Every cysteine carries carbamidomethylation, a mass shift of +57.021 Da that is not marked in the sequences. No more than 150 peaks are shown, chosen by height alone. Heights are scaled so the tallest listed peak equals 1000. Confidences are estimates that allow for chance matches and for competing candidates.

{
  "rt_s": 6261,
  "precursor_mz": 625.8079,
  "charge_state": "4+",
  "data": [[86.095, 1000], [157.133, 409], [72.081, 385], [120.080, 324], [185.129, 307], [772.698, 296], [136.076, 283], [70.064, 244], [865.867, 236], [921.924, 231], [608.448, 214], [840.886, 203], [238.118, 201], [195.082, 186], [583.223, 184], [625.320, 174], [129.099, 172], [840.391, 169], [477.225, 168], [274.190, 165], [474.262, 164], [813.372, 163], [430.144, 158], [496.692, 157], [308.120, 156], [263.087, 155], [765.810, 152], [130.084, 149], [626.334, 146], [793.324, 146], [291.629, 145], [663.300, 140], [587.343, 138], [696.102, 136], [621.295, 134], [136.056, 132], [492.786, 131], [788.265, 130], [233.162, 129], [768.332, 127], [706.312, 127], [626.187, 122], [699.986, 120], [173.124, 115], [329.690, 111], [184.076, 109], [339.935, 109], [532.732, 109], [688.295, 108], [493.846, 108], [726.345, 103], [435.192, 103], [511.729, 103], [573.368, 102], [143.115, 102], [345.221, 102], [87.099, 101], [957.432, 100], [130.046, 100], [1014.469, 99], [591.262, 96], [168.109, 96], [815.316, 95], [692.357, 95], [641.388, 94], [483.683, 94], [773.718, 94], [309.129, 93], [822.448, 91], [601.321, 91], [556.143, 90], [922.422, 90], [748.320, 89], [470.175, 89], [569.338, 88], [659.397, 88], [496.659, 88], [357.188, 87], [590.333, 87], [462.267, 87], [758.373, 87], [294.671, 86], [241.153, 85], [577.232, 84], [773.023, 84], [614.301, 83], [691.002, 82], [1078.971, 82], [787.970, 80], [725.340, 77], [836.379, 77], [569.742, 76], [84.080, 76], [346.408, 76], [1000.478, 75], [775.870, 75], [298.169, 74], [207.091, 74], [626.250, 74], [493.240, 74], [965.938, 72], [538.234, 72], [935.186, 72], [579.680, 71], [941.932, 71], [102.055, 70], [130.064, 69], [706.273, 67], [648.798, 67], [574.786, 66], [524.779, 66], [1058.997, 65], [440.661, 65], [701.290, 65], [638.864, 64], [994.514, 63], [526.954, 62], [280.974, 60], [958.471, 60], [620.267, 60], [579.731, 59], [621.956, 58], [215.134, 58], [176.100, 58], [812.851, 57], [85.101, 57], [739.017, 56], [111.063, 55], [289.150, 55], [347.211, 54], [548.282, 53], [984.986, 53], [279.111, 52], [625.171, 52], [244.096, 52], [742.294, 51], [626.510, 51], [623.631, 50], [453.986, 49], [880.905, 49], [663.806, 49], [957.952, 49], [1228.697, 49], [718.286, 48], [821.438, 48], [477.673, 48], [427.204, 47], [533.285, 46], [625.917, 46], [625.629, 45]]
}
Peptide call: AITVFSPDGHLFQVEYALEAVR + a calcium ion in place of two protons (+37.947 Da) (site open) [unlikely, 35%]
Precursor neutral mass: 2499.202 Da
Fragment annotation:
- immonium L/I, 86.095
- a2, 157.133
- immonium V, 72.081
- immonium F, 120.080
- b2, 185.129
- y20^3, 772.698
- immonium Y, 136.076
- immonium P, 70.064
- b16^2, 921.924
- b15^2 isotope, 840.886
- b15^2, 840.391
- y2, 274.190
- y4, 474.262
- y5, 587.343
- precursor-H2O^4, 621.295
- b13^2, 726.345
- y3, 345.221
- immonium L/I isotope, 87.099
- b17^2, 957.432
- b16^2 isotope, 922.422
- y5-H2O, 569.338
- b14^2, 775.870
- immonium E, 102.055
- y19^3, 739.017
- y7, 821.438

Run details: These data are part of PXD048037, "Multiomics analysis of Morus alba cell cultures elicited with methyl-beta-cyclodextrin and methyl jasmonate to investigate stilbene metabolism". The sample analysed here came from Morus alba. Experimental condition: material: suspension culture cells; extract: total protein, phenol extraction, tryptic digest. Protein cleavage by trypsin. Instrument: 6550 iFunnel Q-TOF LC/MS (fragmentation by CID).